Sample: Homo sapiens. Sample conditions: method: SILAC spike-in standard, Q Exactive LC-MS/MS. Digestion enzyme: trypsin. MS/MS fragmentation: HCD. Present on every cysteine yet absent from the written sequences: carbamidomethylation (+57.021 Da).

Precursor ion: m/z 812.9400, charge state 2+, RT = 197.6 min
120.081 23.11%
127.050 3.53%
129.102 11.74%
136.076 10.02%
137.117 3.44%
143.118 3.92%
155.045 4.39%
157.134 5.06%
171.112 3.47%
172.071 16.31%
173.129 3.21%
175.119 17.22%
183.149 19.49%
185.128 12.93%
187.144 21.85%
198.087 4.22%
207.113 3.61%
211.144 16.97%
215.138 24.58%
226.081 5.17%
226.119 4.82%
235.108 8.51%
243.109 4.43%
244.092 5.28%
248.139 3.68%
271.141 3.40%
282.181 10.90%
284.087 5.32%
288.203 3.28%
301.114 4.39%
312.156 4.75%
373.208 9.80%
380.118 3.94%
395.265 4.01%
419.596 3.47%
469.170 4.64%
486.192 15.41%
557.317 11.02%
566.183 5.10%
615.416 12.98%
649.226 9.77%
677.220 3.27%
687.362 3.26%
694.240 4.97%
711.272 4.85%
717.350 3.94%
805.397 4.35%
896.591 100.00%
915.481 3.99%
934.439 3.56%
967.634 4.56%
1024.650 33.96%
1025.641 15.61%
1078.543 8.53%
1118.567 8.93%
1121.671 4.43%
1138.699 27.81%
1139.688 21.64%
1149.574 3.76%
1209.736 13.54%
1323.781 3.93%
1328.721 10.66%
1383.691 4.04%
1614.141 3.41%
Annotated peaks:
y8	896.59
y10	1024.65
y11	1138.70
IT internal	215.14
IT-CO internal	187.14
y1	175.12
b2	172.07
b5	486.19
y12	1209.74
y5	615.42
AI internal	185.13
PAI internal	282.18
b3-NH3	284.09
NE internal	244.09
NE-H2O internal	226.08
AI-CO internal	157.13
b8-NH3	711.27
GAP internal	226.12
b5-NH3	469.17
y9	967.63
y11-NH3	1121.67
ANG internal	243.11
b3	301.11
b2-NH3	155.05
y13	1323.78
y2	288.20
Candidate peptides: {"GNENANGAPAITLLIR with an M+1 precursor": "highly likely"}
Modifications: none
Formula: C69H118N22O23
Calculated mass: 1622.8740 Da
Share of listed intensity explained: 57%
Bonds covered: 10 of 15
Protein: FACT complex subunit SPT16 (SUPT16H, Q9Y5B9)
Protein's organism: Homo sapiens
Observed mass: 1623.865 Da (M+1 peak)